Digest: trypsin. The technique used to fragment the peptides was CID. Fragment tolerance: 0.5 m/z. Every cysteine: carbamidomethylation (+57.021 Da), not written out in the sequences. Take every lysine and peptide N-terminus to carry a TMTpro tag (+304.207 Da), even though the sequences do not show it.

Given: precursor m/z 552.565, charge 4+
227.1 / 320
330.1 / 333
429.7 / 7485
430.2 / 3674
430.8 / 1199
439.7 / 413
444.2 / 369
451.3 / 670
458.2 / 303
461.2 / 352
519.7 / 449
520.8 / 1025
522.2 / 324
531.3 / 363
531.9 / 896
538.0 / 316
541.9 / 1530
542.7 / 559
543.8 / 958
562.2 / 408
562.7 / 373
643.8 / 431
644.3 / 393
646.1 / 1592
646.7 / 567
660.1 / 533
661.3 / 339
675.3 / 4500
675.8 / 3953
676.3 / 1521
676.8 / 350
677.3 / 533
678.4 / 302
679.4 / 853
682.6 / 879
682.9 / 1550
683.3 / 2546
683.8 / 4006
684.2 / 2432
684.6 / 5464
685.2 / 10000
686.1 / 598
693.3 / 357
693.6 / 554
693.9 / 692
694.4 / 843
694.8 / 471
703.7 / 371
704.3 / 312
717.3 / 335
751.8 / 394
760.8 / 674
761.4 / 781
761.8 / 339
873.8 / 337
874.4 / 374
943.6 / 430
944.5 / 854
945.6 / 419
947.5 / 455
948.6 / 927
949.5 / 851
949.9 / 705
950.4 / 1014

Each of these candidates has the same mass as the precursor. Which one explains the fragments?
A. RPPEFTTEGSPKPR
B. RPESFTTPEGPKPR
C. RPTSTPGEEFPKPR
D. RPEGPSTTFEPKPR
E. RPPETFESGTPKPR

B (RPESFTTPEGPKPR). The counts of b and y ions that match are 9 for A, 14 for B, 9 for C, 8 for D and 6 for E.

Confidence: 99%
Ion assignments: y9^3 or y5^2 429.7, b9^2 675.3, b12^3 646.1, y9^2 643.8